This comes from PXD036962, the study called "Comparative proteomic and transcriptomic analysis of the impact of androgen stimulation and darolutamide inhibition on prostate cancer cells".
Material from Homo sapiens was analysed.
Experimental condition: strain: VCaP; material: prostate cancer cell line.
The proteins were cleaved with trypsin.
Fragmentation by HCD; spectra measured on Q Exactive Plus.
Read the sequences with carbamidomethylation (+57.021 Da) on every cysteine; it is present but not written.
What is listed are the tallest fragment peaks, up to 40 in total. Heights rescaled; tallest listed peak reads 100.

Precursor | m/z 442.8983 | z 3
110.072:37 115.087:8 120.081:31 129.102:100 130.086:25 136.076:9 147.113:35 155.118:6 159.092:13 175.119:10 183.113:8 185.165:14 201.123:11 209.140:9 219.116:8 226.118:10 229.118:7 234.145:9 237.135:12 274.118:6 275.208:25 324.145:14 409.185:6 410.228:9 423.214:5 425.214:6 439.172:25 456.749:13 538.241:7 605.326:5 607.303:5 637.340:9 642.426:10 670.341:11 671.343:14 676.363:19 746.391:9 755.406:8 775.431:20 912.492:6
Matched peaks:
  147.113 y1 +K
  275.208 y2 +K
  605.326 y5 +NTD
  676.363 y6 +A
  775.431 y7 +V
  912.492 y8 +H
  456.749 y8 2+
  607.303 y10 2+ +DW
  229.118 b2 +LD
  129.102 y1-H2O
  130.086 y1-NH3
  201.123 a2
  423.214 WHV internal
  439.172 DWH internal
  538.241 DWHV internal
  110.072 immonium H
  159.092 immonium W
ID: LDWHVANTDKK, probability 0.99
Modifications: none; Formula: C59H91N17O18; Calculated mass: 1325.6728 Da; Backbone bonds with an ion: 8 of 10; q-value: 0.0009; From protein: Transaldolase (TALDO1, P37837); Residues: 194-204